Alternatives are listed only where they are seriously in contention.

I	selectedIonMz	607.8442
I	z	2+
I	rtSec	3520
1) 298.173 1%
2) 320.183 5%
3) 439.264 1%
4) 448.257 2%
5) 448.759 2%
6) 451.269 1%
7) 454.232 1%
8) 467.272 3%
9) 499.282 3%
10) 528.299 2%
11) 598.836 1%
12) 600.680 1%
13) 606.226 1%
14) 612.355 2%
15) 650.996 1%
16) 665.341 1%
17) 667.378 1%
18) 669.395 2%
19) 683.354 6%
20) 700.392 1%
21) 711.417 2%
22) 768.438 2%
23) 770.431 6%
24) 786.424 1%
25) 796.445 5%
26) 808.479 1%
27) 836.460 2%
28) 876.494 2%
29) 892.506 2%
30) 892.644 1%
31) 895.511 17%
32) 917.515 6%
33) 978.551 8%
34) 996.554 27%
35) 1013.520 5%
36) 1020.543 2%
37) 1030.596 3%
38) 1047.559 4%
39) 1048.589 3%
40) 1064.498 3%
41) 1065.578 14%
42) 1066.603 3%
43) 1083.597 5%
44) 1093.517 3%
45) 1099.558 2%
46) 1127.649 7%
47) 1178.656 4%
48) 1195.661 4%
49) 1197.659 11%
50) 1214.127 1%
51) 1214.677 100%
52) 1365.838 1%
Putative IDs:
- SPIFTHLVTSL (99%)
Chemical formula: C57H91N13O16; Mass error: +2.6 ppm; Matched intensity: 71%; Bonds covered: 9 of 10; From protein: Cystic fibrosis transmembrane conductance regulator (CFTR, P13569); Residues: 1049-1059; Taxon: Homo sapiens; Order not shown by the fragments: F4-T5
Assigned peaks: y_3 = 320.183, b_8^2+ = 448.257, internal THLV = 451.269, prec-H2O^2+ = 598.836, b_6-H2O = 665.341, y_6 = 669.395, b_6 = 683.354, a_7 = 768.438, b_7 = 796.445, b_8 = 895.511, y_8 = 917.515, b_9-H2O = 978.551, b_9 = 996.554, y_9 = 1030.596, b_10-H2O = 1065.578, b_10 = 1083.597, y_10 = 1127.649, prec = 1214.677

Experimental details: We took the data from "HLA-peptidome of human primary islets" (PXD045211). The sample was prepared from Homo sapiens. Sample details: material: pancreatic islets; clinical group: non-diabetic donor; treatment: none (untreated); extract: HLA class I-bound peptides (W6/32 immunoprecipitation). These are peptides measured without any protease digest. The instrument was timsTOF SCP.